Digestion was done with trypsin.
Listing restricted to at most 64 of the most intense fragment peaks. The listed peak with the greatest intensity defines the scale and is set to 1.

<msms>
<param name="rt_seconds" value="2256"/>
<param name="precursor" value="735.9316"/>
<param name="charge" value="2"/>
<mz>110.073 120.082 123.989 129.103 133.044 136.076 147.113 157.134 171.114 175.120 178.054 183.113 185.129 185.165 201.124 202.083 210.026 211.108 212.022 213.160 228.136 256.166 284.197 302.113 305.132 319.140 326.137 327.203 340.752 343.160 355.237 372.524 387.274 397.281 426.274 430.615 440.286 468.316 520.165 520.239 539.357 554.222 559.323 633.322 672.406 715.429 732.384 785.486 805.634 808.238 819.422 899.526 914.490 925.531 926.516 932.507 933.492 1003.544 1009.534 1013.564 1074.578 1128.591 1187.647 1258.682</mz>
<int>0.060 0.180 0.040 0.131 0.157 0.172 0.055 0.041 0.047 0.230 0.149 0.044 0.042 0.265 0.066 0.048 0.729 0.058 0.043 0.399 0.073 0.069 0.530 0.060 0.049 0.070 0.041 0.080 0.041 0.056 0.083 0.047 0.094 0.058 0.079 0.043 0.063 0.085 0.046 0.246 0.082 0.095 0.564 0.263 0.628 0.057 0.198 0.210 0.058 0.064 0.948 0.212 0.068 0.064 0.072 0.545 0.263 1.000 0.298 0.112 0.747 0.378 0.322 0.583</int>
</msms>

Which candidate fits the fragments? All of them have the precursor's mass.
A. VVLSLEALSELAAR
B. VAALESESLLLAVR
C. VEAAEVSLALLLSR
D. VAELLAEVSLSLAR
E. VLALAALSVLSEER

Answer: E, VLALAALSVLSEER.

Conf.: firm, 99%
Fragment assignments: int LA-CO at 157.134, y1+ at 175.120, int LS-H2O at 183.113, int LA at 185.129, a2+ at 185.165, int LS at 201.124, b2+ at 213.160, int ALA at 256.166, b3+ at 284.197, int ALAA at 327.203, b4+ at 397.281, b5+ at 468.316, y4+ at 520.239, b6+ at 539.357, y5+ at 633.322, y6+ at 732.384, y7+ at 819.422, y8-H2O+ at 914.490, y8+ at 932.507, y9+ at 1003.544, y10+ at 1074.578